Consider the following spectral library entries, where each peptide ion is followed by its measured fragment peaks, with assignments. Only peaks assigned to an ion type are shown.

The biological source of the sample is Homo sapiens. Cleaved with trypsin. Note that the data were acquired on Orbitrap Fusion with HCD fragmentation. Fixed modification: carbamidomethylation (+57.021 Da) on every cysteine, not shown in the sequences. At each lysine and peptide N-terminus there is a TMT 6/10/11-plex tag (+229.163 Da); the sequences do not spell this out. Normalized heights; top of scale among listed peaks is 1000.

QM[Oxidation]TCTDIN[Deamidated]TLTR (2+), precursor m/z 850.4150
* 158.092 / 11 [y1-NH3]
* 175.119 / 73 [y1]
* 230.170 / 80 [whole tag]
* 259.140 / 45 [y2-NH3]
* 276.166 / 16 [y2]
* 330.234 / 91 [a1]
* 358.229 / 90 [b1]
* 372.223 / 16 [y3-NH3]
* 389.250 / 13 [y3]
* 441.266 / 25 [b2-CH4SO]
* 472.287 / 10 [y4-H2O]
* 473.269 / 12 [y4-NH3]
* 490.298 / 559 [y4]
* 505.264 / 14 [b2]
* 542.315 / 15 [b3-CH4SO]
* 587.315 / 17 [y5-H2O]
* 588.299 / 20 [b3-H2O]
* 605.326 / 96 [y5]
* 702.344 / 17 [b4-CH4SO]
* 718.410 / 222 [y6]
* 766.341 / 12 [b4]
* 803.394 / 13 [b5-CH4SO]
* 818.415 / 1000 [precursor-CH4SO^2]
* 841.410 / 30 [precursor-H2O^2]
* 918.420 / 234 [b6-CH4SO]
* 934.483 / 12 [y8]
* 982.417 / 101 [b6]
* 1031.504 / 46 [b7-CH4SO]
* 1094.516 / 55 [y9]
* 1146.530 / 251 [b8-CH4SO]
* 1178.543 / 12 [y10-NH3]
* 1195.563 / 32 [y10]
* 1210.529 / 100 [b8]
* 1247.575 / 21 [b9-CH4SO]
* 1278.598 / 51 [y11-CH4SO]
* 1311.578 / 12 [b9]
* 1342.607 / 11 [y11]
* 1406.663 / 12 [b10-H2O]
* 1407.655 / 13 [b10-H2O 13C]
* 1461.702 / 12 [b11-CH4SO]
Match probability: 0.99